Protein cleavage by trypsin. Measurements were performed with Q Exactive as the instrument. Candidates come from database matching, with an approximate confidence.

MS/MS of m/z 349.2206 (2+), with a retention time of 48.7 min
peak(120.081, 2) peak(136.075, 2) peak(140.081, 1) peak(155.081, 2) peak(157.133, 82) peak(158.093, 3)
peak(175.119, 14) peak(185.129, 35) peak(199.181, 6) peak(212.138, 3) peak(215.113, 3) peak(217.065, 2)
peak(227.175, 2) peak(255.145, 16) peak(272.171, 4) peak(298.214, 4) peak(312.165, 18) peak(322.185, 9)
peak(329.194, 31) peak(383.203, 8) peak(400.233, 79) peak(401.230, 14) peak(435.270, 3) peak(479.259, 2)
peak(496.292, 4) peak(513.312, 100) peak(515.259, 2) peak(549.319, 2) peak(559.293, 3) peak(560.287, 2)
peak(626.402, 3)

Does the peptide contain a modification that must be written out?
No, none to report.

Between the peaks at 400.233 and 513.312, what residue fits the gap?
The residue mass of leucine or isoleucine (L/I) is 113.084, which matches the gap of 113.079.

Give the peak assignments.
175.12 -> y1, 272.17 -> y2, 329.19 -> y3, 400.23 -> y4, 513.31 -> y5, 626.40 -> y6, 185.13 -> b2, 298.21 -> b3, 158.09 -> y1-NH3, 255.15 -> y2-NH3, 312.17 -> y3-NH3, 383.20 -> y4-NH3, 496.29 -> y5-NH3, 157.13 -> a2, 155.08 -> int. GP, 199.18 -> int. LL-CO, 227.18 -> int. LL

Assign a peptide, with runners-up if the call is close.
1. ALLAGPR (confidence 99%)

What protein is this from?
Natriuretic peptides A (Nppa, P01161), residues 116 to 122.

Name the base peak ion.
What appears at m/z 513.312 is y5, namely the last 5 residues (LAGPR), charge 1+.

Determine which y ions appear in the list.
y1, y2, y3, y4, y5 and y6.